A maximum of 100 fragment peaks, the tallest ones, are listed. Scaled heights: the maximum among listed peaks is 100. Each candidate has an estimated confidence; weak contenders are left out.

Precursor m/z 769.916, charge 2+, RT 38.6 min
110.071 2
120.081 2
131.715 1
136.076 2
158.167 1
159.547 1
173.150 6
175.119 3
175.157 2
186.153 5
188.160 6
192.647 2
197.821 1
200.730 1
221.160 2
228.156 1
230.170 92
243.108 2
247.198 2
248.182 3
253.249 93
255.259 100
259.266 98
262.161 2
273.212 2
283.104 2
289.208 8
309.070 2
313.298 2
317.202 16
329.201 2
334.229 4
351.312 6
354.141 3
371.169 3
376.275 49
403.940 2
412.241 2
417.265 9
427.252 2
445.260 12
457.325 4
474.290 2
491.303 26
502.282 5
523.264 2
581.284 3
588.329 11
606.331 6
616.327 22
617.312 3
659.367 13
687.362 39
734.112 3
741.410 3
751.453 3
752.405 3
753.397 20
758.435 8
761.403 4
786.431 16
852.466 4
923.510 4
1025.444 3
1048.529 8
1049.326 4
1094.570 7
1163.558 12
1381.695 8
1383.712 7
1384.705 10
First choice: [+229.1629]-SQGNAVFDDK[+229.1629]
Posterior probability: 0.99
Could also be: none close
Bond coverage: 9 of 9
Taxon: Pisum sativum
Termini: one end was not made by the enzyme
Order taken from the database: none
Assignments: y1 +K[+229.1629] 376.275 | y2 +D 491.303 | y3 +D 606.331 | y4 +F 753.397 | y5 +V 852.466 | y6 +A 923.510 | y8 +GN 1094.570 | b1 +[+229.1629]-S 317.202 | b2 +Q 445.260 | b3 +G 502.282 | b4 +N 616.327 | b5 +A 687.362 | b6 +V 786.431 | b8 +FD 1048.529 | b9 +D 1163.558 | b2-18 427.252 | a1 289.208 | a2 417.265 | a3 474.290 | a4 588.329 | a5 659.367 | a6 758.435 | precursor-17^2+ 761.403 | internal GNA 243.108 | internal QGNA 371.169 | imm. F 120.081 | intact tag 230.170

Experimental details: Biological source: Lathyrus oleraceus subsp. oleraceus. The sample: material: seed protein isolate. The protein sample was treated with trypsin for digestion. Spectra were acquired on Q Exactive.